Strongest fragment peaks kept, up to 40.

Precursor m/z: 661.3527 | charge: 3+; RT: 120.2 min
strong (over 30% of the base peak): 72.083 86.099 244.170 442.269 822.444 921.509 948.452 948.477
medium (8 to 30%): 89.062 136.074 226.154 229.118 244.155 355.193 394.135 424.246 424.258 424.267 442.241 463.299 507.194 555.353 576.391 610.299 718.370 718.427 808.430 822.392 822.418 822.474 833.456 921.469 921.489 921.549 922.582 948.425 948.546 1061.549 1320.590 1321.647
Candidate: VILHLMDVIDDYIPTPK 99%
Formula: C92H148N20O26S | Calculated monoisotopic mass: 1981.0594 Da | Precursor error: -11.7 ppm | Explained intensity: 58% | Bonds covered: 10 of 16 | Taxon: Limosilactobacillus reuteri | Precursor neutral mass: 1981.036 Da
Marked peaks: immonium V (72.083), immonium L/I (86.099), immonium Y (136.074), y2-H2O (226.154), int. ID (229.118), y2 (244.170), y4-H2O (424.258), y4 (442.269), b4 (463.299), y5 (555.353), b5 (576.391), y6 (718.427), b7 (822.444), y7 (833.456), b8 (921.509), y8 (948.477), y9 (1061.549)

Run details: Recorded for this sample: organism: Lactobacillus reuteri; strain: ATCC 23272; material: cell pellet; time: 60 h growth; medium: MRS broth, anaerobic. Digest: trypsin. Instrument used: TripleTOF 5600.